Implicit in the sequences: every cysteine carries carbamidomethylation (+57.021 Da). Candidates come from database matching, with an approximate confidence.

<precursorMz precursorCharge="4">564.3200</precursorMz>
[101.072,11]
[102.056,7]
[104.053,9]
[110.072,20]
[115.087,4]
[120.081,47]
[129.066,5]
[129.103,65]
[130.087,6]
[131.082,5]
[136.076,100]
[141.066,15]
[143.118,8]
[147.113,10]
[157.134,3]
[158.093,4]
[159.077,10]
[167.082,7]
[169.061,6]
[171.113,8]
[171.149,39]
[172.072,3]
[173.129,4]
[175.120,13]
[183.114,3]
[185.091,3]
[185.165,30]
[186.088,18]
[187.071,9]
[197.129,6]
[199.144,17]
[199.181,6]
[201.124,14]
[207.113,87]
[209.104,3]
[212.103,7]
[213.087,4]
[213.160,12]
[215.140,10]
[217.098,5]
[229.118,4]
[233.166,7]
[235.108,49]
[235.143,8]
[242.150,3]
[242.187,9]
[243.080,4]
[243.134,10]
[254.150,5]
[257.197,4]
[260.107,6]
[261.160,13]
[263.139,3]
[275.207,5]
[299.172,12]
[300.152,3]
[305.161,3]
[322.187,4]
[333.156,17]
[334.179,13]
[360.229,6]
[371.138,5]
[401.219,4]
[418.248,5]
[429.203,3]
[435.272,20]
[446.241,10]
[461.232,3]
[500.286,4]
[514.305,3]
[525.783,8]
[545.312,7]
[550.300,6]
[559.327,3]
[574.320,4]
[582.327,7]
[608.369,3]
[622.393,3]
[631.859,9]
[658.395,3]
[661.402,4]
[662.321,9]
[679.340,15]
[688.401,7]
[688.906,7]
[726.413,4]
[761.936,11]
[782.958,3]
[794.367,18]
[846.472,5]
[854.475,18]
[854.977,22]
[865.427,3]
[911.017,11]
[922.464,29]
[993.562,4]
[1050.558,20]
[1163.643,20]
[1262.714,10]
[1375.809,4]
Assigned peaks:
mz,ion
101.07,Q immonium
102.06,E immonium
120.08,F immonium
136.08,Y immonium
143.12,internal-LG-CO
158.09,y1-NH3
171.11,internal-LG
171.15,internal-VV-CO
175.12,y1
185.17,internal-VL-CO
186.09,internal-GQ
199.14,internal-VV
201.12,internal-DL-CO
207.11,a2
213.16,internal-VL
217.10,b2-H2O
229.12,internal-DL
233.17,internal-FL-CO
235.11,b2
235.14,internal-YV-CO
242.19,internal-LK
257.20,internal-KK
261.16,internal-FL
263.14,internal-YV
299.17,internal-LGQ
305.16,y2-NH3
322.19,y2
333.16,internal-GQF
334.18,b3
360.23,internal-FLV
418.25,y3-NH3
435.27,y3
446.24,internal-LGQF
525.78,y8^2
550.30,y4
582.33,y9^2
631.86,y10^2
662.32,y5-NH3
679.34,y5
688.40,y11^2
688.91,y11^2 iso1
761.94,y12^2
794.37,y6
854.48,y14^2
854.98,y14^2 iso1
911.02,y15^2
922.46,y7
1050.56,y8
1163.64,y9
1262.71,y10
What it could be:
- AYVVLGQFLVLKKDEDLFR isolated at M+1	90%
Formula: C107H169N25O28 | Explained intensity: 72% | From protein: Barrier-to-autointegration factor (BANF1, O75531) | Residues: 42-60

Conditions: Taxon: Homo sapiens. Experimental condition: material: breast tumor biopsy tissue; clinical group: breast adenocarcinoma. Digestion was done with trypsin. How were the ions fragmented? By HCD.